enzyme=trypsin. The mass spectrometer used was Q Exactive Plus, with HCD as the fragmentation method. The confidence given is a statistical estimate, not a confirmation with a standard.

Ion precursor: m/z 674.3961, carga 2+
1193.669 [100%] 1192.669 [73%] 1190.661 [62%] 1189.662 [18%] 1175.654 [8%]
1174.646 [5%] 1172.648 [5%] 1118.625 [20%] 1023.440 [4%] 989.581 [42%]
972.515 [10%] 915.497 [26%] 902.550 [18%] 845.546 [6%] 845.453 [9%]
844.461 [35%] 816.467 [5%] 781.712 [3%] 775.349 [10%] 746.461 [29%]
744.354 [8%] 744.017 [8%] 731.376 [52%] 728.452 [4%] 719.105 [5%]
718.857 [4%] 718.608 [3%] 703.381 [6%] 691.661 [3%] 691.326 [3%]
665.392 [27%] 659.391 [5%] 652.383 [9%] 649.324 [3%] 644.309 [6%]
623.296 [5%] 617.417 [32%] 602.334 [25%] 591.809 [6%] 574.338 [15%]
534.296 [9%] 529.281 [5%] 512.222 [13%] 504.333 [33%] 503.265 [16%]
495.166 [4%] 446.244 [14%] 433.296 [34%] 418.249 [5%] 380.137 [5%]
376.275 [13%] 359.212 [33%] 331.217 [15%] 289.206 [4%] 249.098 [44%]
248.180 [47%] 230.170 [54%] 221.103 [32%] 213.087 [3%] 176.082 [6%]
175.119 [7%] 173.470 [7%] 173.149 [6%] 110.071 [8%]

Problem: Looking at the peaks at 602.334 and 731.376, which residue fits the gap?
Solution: The spacing of 129.042 matches glutamate (E), whose residue mass is 129.043.

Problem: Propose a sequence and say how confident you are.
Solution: (+229.16)-ESGVELAGK(+229.16) (prob. 99%)

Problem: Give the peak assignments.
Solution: tag ion (230.170) | b5 (731.376) | y8 (989.581) | b6 (844.461) | y2 (433.296) | y3 (504.333) | b1 (359.212) | y4 (617.417) | y5 (746.461) | prec-H2O²⁺ (665.392) | b7 (915.497) | b4 (602.334) | y7 (902.550) | b3 (503.265) | a4 (574.338) | a1 (331.217) | b2 (446.244) | y1 (376.275) | b8 (972.515) | a5 (703.381) | a2 (418.249) | a6 (816.467) | y5-H2O (728.452)

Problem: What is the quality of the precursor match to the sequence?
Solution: Since the calculated m/z is 674.3978, the error works out to -2.6 ppm.